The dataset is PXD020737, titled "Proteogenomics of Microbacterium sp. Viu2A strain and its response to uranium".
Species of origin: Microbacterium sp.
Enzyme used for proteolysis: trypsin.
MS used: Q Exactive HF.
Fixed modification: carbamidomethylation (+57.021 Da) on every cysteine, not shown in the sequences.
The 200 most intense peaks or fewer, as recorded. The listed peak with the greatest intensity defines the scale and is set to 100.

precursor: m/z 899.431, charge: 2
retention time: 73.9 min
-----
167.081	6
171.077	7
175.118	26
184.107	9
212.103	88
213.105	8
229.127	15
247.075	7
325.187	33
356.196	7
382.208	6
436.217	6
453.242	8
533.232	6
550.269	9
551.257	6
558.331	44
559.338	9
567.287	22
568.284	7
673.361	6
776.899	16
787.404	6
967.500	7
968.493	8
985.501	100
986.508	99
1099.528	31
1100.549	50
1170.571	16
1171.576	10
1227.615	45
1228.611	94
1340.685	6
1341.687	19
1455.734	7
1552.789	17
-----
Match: DMPNLGANPTNDGNLVR
Confidence in the match: 0.99
PTMs: none
Bond coverage: 10 of 16
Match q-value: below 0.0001
Residues the ladder does not order: D1-M2, P3-N4, P9-T10, G13-V16
Annotation: [(985.501, "y9"), (986.508, "y9 13C"), (212.103, "internal PN"), (1227.615, "y12"), (558.331, "y5"), (325.187, "internal PNL"), (1099.528, "y10"), (175.118, "y1"), (567.287, "internal PNLGAN"), (1170.571, "y11"), (1171.576, "y11 13C"), (559.338, "y5 13C"), (184.107, "internal PN-CO"), (550.269, "y10 2+"), (213.105, "internal PN 13C"), (453.242, "internal PNLGA"), (968.493, "y9-NH3"), (247.075, "b2"), (967.500, "y9-H2O"), (382.208, "internal PNLG"), (1340.685, "y13"), (787.404, "y7"), (673.361, "y6"), (436.217, "y8-NH3 2+")]